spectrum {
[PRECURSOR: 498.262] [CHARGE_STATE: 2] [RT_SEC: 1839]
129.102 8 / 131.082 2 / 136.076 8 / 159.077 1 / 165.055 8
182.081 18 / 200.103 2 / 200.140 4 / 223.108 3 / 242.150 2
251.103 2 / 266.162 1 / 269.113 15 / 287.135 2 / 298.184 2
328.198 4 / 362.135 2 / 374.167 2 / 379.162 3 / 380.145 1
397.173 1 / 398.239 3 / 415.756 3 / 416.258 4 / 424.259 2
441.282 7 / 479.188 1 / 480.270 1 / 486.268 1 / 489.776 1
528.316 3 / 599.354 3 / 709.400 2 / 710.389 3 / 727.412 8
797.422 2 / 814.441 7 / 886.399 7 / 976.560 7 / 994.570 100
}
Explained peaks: {"182.081": "y1", "269.113": "y2", "397.173": "y3", "200.140": "b2", "328.198": "b3", "441.282": "b4", "528.316": "b5", "599.354": "b6", "727.412": "b7", "814.441": "b8", "251.103": "y2-H2O", "379.162": "y3-H2O", "380.145": "y3-NH3", "424.259": "b4-NH3", "709.400": "b7-H2O", "710.389": "b7-NH3", "797.422": "b8-NH3", "287.135": "int SAQ", "374.167": "int SAQS", "136.076": "imm Y"}
Assignment: AKQLSAQSY, probability 98%
Mods: none
Chemical formula: C43H70N12O15
Monoisotopic mass: 994.5084 Da
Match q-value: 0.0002
From protein: Nuclear pore complex protein Nup153 (NUP153, P49790)
Precursor neutral mass: 994.509 Da
Order taken from the database: A1-K2

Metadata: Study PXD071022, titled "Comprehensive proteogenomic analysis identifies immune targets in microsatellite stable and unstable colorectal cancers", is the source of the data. Sample species: Homo sapiens. Recorded for this sample: material: primary tumor tissue (colon); clinical group: colorectal adenocarcinoma; extract: HLA class I peptides (W6/32 immunoprecipitation). Digestion enzyme: none used. MS instrument: Orbitrap Ascend.